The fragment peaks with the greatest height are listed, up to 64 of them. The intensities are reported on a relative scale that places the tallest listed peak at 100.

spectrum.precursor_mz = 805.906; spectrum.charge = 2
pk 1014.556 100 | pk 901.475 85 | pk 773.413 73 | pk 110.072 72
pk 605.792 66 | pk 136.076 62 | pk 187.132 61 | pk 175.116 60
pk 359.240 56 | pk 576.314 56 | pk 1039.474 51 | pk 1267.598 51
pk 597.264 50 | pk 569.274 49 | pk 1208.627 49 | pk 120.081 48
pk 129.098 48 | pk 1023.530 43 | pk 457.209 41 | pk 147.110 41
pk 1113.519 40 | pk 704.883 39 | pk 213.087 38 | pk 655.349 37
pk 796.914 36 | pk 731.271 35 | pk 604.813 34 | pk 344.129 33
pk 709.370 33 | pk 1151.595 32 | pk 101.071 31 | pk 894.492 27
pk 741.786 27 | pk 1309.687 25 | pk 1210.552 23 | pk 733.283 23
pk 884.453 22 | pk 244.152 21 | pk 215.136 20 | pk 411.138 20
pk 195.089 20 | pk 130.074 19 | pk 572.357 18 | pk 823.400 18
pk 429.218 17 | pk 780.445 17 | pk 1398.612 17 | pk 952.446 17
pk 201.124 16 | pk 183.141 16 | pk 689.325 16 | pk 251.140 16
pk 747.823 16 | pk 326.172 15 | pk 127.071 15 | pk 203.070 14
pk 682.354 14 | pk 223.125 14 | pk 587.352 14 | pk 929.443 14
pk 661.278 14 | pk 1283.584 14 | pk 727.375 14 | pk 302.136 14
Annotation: [(175.116, "y1"), (359.240, "y3"), (587.352, "y5"), (773.413, "y7"), (901.475, "y8"), (1014.556, "y9"), (576.314, "y10^2"), (1208.627, "y11"), (604.813, "y11^2"), (1309.687, "y12"), (655.349, "y12^2"), (704.883, "y13^2"), (203.070, "b2"), (302.136, "b3"), (597.264, "b6"), (569.274, "b11^2"), (884.453, "y8-NH3"), (796.914, "precursor-H2O^2"), (195.089, "GH internal"), (201.124, "VT internal"), (101.071, "immonium Q"), (110.072, "immonium H")]
Peptide call: SDVTGHLQGELDALR (confidence 0.99)
Explained intensity: 45% | Bonds covered: 11 of 14 | From protein: Sad1 and UNC84 domain containing 2 (SUN2, A0A8V0YMK5) | Position in protein: 330-344 | Precursor neutral mass: 1609.797 Da

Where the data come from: The sample is from Gallus gallus. The sample: strain: specific-pathogen-free White Leghorn; material: spleen; time: 4 days post-infection. Cleaved with trypsin. For these measurements the instrument was Q Exactive.